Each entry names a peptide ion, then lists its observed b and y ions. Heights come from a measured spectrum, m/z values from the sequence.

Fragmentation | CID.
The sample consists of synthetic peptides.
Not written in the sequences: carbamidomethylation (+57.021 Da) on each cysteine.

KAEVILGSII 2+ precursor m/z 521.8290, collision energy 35
200.14 4 b2+
245.19 122 y2+
271.17 1 b5++
329.18 26 b3+
332.22 34 y3+
356.22 2 b7++
389.24 212 y4+
399.74 68 b8++
428.25 178 b4+
456.28 530 b9++
502.32 420 y5+
541.33 412 b5+
615.41 141 y6+
654.42 486 b6+
711.44 80 b7+
714.48 35 y7+
798.47 494 b8+
843.52 11 y8+
911.56 999 b9+
914.56 6 y9+

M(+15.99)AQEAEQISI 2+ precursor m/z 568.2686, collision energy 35
219.08 452 b2+
219.13 452 y2+
332.22 119 y3+
347.14 34 b3+
460.28 515 y4+
476.18 60 b4+
547.22 182 b5+
589.32 122 y5+
660.36 49 y6+
676.26 637 b6+
789.40 57 y7+
804.32 266 b7+
917.40 999 b8+
917.46 999 y8+
988.49 13 y9+
1004.44 148 b9+

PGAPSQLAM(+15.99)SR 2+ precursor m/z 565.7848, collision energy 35
155.08 1 b2+
175.12 52 y1+
226.12 256 b3+
262.15 46 y2+
297.16 5 y5++
323.17 34 b4+
361.19 8 y6++
404.70 11 y7++
409.19 90 y3+
410.20 45 b5+
453.23 603 y8++
480.22 317 y4+
488.75 325 y9++
517.26 30 y10++
538.26 101 b6+
593.31 172 y5+
651.35 95 b7+
721.37 113 y6+
722.38 73 b8+
808.40 136 y7+
869.42 42 b9+
905.45 999 y8+
956.45 76 b10+
976.49 77 y9+
1033.51 101 y10+